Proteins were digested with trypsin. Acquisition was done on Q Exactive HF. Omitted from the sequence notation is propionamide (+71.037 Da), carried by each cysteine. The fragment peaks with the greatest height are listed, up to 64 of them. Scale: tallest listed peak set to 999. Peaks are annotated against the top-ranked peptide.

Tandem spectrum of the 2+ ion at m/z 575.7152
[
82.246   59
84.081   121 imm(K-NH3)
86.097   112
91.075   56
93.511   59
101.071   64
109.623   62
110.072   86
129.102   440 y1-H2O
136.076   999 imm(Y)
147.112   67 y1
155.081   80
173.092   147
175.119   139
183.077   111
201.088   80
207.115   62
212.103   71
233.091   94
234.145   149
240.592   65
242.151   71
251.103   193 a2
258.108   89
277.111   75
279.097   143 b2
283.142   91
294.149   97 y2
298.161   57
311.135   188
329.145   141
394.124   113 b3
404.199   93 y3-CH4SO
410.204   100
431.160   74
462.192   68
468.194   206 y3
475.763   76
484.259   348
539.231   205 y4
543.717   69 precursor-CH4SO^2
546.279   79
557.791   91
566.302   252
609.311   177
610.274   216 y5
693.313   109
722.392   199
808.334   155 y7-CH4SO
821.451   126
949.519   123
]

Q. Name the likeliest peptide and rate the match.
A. YDDM(ox)AACM(ox)K
P(correct): 0.99

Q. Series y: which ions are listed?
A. y1, y2, y3, y4 and y5.

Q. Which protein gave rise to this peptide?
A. 14-3-3 protein zeta/delta (YWHAZ, P63103), residues 19 to 27.